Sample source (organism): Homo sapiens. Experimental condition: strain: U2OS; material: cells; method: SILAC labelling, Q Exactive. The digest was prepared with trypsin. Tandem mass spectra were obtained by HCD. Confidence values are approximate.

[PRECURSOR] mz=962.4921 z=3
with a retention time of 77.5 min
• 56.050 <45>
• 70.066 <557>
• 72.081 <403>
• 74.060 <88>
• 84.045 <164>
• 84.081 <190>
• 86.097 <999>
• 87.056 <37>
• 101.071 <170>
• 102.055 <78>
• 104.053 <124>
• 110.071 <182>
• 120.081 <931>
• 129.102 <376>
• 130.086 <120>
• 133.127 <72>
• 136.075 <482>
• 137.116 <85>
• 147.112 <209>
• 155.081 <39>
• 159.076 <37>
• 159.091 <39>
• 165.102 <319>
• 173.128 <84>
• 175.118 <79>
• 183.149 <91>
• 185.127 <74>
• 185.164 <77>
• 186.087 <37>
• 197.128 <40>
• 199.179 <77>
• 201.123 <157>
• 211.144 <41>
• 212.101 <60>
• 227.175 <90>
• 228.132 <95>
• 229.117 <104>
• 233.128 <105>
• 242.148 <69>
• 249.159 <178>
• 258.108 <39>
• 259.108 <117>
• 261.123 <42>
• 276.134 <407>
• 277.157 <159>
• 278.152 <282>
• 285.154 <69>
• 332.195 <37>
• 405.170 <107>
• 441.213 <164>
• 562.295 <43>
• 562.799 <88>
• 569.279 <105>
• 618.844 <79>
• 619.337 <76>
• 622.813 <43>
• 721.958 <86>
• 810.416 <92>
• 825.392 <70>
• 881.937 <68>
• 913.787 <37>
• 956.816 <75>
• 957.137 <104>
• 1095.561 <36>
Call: FQESEERPKLFEELGKQIQQYMK [high]
Modified residues: none; Monoisotopic mass: 2884.4429 Da; Error: +4.0 ppm; Share of listed intensity explained: 65%; Organism: Homo sapiens; Order not shown by the fragments: F1-Q2, S4-L10, F11-E13, G15-Q17, I18-Q19
Labelled peaks:
m/z 147.112: y1
m/z 74.060: y1^2
m/z 278.152: y2
m/z 441.213: y3
m/z 569.279: y4
m/z 810.416: y6
m/z 562.295: y9^2
m/z 618.844: y10^2
m/z 276.134: b2
m/z 405.170: b3
m/z 622.813: b10^2
m/z 825.392: b13^2
m/z 881.937: b14^2
m/z 129.102: y1-H2O
m/z 130.086: y1-NH3
m/z 261.123: y2-NH3
m/z 259.108: b2-NH3
m/z 956.816: precursor-NH3^3
m/z 242.148: internal QI
m/z 258.108: internal QE
m/z 70.066: Imm-P
m/z 84.045: Imm-E-H2O
m/z 84.081: Imm-K-NH3
m/z 86.097: Imm-L/I
m/z 101.071: Imm-Q
m/z 102.055: Imm-E
m/z 104.053: Imm-M
m/z 120.081: Imm-F
m/z 136.075: Imm-Y